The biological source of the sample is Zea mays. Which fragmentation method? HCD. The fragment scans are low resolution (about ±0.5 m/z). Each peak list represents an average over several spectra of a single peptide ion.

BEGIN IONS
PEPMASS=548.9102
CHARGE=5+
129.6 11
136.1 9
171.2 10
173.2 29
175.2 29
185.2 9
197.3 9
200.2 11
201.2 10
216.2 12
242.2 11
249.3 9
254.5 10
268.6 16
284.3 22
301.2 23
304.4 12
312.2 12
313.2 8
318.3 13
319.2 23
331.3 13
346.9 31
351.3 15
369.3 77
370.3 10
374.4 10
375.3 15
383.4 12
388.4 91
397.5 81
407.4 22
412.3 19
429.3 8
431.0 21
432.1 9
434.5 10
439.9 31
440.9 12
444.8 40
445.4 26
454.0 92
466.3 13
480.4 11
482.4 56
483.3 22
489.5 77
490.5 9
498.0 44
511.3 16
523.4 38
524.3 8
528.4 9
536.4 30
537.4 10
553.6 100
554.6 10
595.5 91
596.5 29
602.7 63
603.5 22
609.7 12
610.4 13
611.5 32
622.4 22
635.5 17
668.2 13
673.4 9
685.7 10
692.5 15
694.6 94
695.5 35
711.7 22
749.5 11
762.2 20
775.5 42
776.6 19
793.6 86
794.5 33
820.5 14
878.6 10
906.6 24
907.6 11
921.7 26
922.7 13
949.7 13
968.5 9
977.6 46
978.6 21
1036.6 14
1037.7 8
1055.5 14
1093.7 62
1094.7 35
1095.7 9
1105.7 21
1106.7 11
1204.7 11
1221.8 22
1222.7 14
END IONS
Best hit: RLHEVGTLAQITSIQGDQVVLLGHR
Est. probability: 99%
PTMs: none
Elemental formula: C119H202N38O36
Calculated monoisotopic mass: 2739.5144 Da
Matched intensity: 61%
Bond coverage: 20 of 24
Order taken from the database: R1-H3, T7-L8, Q18-V19
Fragment matches:
mz,ion
175.2,y1
185.2,y3++
312.2,y2
318.3,b5++
346.9,b6++
351.3,y3-H2O
369.3,y3
370.3,y3 isotope
397.5,b7++ or y7++
407.4,b3
454.0,b8++
482.4,y4
483.3,y4 isotope
489.5,b9++
536.4,b4
537.4,b4 isotope
553.6,b10++
595.5,y5
596.5,y5 isotope
611.5,y11++
635.5,b5
668.2,y12++
692.5,b6
694.6,y6
695.5,y6 isotope
711.7,y13++
762.2,y14++
775.5,b7-H2O or y7-H2O
793.6,y7 or b7
878.6,a8
906.6,b8
907.6,b8 isotope
921.7,y8
922.7,y8 isotope
949.7,a9
977.6,b9
978.6,b9 isotope
1036.6,y9
1037.7,y9 isotope
1093.7,y10
1094.7,y10 isotope
1105.7,b10
1106.7,b10 isotope
1221.8,y11
1222.7,y11 isotope